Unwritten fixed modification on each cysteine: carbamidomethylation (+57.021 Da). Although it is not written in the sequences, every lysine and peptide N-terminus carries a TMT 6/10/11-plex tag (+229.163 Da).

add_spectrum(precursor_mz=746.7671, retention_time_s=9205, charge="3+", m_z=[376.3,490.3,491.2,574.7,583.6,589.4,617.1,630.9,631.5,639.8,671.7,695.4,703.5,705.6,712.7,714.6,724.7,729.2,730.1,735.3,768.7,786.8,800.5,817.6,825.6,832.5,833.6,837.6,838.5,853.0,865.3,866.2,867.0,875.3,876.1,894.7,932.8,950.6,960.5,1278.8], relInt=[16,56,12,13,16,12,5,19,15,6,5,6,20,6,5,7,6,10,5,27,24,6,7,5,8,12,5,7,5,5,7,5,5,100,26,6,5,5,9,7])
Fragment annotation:
- y1, 376.3
- y2 or b2, 490.3
- b8^2, 583.6
- y3, 589.4
- b9-H2O^2, 630.9
- y4, 703.5
- b11^2, 768.7
- b12^2, 825.6
- y5, 832.5
- y5 iso1, 833.6
- b5, 837.6
- b5 iso1, 838.5
- y13^2 or b13^2, 875.3
- b6, 950.6
- y6, 960.5
- b9, 1278.8
Call: IFSFLLNTLQENVNK
Match confidence: firm, 99%
PTMs: only the fixed ones
Molecular formula: C98[13C]8H170N22[15N]2O28
Backbone bonds with an ion: 8 of 14
Observed mass: 2237.279 Da
Order not shown by the fragments: I1-L5, N7-T8, V13-N14

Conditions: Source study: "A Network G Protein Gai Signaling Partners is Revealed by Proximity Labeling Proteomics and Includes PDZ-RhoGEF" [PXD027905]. The sample is from Homo sapiens. The digestion used trypsin. Fragmentation: CID; instrument: Orbitrap Fusion. The fragment scans are low resolution (about ±0.5 m/z).